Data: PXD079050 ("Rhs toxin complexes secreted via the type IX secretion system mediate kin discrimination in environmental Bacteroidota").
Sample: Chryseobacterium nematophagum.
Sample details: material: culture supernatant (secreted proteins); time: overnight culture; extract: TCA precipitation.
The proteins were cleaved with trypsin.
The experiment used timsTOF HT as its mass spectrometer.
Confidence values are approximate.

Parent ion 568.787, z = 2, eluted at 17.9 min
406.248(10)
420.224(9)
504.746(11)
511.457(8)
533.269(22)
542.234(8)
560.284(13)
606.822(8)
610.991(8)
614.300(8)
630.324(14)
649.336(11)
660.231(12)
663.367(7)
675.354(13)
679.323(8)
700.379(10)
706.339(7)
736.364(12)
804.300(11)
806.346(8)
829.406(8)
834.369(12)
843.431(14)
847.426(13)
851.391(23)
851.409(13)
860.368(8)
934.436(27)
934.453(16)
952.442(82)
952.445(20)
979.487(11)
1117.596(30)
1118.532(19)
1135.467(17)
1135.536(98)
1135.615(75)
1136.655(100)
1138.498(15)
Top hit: ALTDSNEMKK
Certainty: 99%
Chemical formula: C46H81N13O18S
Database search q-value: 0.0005
From protein: SRPBCC domain-containing protein (D1632_08890, A0A3M7LAE9)
Position in protein: 20-29
Neutral mass: 1135.559 Da
Matched peaks: y8 = 952.44, y8-H2O = 934.44, y7 = 851.39, y9^2 = 533.27, y7-NH3 = 834.37, y6 = 736.36, y5 = 649.34, y3 = 406.25